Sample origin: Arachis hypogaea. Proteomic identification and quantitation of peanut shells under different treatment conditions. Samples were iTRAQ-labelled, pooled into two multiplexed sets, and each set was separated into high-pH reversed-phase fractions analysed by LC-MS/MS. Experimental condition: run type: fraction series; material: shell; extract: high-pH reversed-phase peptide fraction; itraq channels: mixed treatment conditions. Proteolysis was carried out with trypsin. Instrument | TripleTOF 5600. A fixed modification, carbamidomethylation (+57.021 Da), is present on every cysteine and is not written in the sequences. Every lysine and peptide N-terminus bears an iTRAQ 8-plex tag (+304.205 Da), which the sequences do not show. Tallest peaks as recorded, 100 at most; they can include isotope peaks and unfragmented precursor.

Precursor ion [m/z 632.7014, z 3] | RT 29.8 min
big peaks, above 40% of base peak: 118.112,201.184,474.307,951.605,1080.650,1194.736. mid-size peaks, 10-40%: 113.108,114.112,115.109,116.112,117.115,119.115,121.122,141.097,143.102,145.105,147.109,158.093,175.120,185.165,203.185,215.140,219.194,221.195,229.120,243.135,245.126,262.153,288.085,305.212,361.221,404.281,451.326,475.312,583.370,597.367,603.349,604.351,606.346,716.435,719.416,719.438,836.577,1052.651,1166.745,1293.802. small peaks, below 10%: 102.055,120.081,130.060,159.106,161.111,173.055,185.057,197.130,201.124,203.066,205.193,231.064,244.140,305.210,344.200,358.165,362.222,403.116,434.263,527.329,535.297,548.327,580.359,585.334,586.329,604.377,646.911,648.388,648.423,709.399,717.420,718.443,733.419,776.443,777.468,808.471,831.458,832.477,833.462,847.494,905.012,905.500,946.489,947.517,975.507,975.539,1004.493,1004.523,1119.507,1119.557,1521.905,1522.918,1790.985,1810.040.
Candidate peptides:
1. ETAIQQIVEEK	0.90
Modifications: only the fixed ones | Monoisotopic mass: 1895.0825 Da | Precursor error: -0.1 ppm | Intensity explained: 25% | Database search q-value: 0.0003
Assignments: imm(E) = 102.055 | reporter ion = 113.108 | reporter ion = 114.112 | reporter ion = 115.109 | reporter ion = 116.112 | reporter ion = 117.115 | reporter ion = 118.112 | reporter ion = 119.115 | reporter ion = 121.122 | tag ion = 305.212 | b1 = 434.263 | y1 = 451.326 | b2 = 535.297 | y2 = 580.359 | b3 = 606.346 | y3 = 709.399 | b4 = 719.416 | y4 = 808.471 | b5 = 847.494 | b6 = 975.539